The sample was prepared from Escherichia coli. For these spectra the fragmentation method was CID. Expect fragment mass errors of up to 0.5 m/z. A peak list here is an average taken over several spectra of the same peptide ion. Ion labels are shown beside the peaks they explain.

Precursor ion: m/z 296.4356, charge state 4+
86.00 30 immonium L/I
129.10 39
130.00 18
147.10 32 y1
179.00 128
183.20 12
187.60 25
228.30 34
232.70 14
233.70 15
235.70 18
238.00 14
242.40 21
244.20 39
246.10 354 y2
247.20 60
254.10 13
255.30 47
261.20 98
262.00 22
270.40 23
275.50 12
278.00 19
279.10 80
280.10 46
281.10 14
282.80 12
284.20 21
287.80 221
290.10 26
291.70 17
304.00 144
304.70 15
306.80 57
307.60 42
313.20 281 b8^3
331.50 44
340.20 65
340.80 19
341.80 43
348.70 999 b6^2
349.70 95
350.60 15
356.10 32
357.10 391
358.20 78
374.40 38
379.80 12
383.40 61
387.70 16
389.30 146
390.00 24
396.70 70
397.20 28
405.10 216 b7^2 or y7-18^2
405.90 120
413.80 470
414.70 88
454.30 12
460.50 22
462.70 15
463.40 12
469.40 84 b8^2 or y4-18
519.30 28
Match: KLNKPDLQVK [0.99]
Modifications: none | Chemical formula: C53H95N15O15 | Share of listed intensity explained: 38% | From protein: Glutamate/aspartate import solute-binding protein (gltI, P37902) | Residues: 80-89 | Organism: Escherichia coli | Stretches of unproven order: K1-D6, L7-Q8